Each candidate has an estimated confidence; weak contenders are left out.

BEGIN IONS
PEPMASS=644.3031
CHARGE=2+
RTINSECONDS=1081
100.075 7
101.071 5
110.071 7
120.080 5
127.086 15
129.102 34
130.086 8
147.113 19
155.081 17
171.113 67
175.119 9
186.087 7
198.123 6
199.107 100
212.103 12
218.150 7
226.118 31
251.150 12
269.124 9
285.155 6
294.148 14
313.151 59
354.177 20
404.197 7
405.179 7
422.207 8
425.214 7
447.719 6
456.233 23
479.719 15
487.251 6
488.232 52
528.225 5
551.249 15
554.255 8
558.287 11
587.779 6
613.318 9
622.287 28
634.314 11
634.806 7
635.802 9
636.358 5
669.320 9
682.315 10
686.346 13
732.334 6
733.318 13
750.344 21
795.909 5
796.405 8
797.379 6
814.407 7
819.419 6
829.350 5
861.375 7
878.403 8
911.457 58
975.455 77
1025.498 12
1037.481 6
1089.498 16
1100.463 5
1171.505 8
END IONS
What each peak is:
100.075	a1+
101.071	imm. Q
129.102	y1-H2O+
130.086	y1-NH3+
147.113	y1+
171.113	a2+
186.087	internal AN
198.123	internal PQ-CO
199.107	b2+
212.103	internal NP
226.118	internal PQ
285.155	a3+
294.148	y2+
313.151	b3+
354.177	internal PQQ
404.197	y3-H2O+
405.179	y3-NH3+
422.207	y3+
425.214	internal PQQA
456.233	y8-CH4SO++
479.719	y8-NH3++
487.251	y4-CH4SO+
488.232	y8++
551.249	y4+
554.255	internal PQQAE
558.287	y5-CH4SO+
622.287	y5+
682.315	internal PQQAEQ
686.346	y6-CH4SO+
732.334	y6-H2O+
733.318	y6-NH3+
750.344	y6+
814.407	y7-CH4SO+
861.375	y7-NH3+
878.403	y7+
911.457	y8-CH4SO+
975.455	y8+
1025.498	y9-CH4SO+
1089.498	y9+
First choice: (+26)-TANPQQAEQM(ox)K - high, 85%; or another sequence or form - very low, 15%
Theoretical neutral mass: 1286.5925 Da; Backbone bonds with an ion: 9 of 10; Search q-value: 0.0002; Order not shown by the fragments: T1-A2

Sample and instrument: This sample is of Prevotella intermedia ATCC 25611 = DSM 20706 origin. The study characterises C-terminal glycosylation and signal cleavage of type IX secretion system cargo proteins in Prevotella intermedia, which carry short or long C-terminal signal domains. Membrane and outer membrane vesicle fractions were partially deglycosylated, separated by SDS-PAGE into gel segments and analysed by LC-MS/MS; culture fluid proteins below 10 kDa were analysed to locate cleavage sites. Experimental condition: strain: ATCC 25611; medium: brain-heart infusion and tryptic soy broth with hemin, vitamin K and cysteine; time: 24 h growth. Proteins were proteolysed with trypsin. Instrument of acquisition: Orbitrap Fusion Lumos.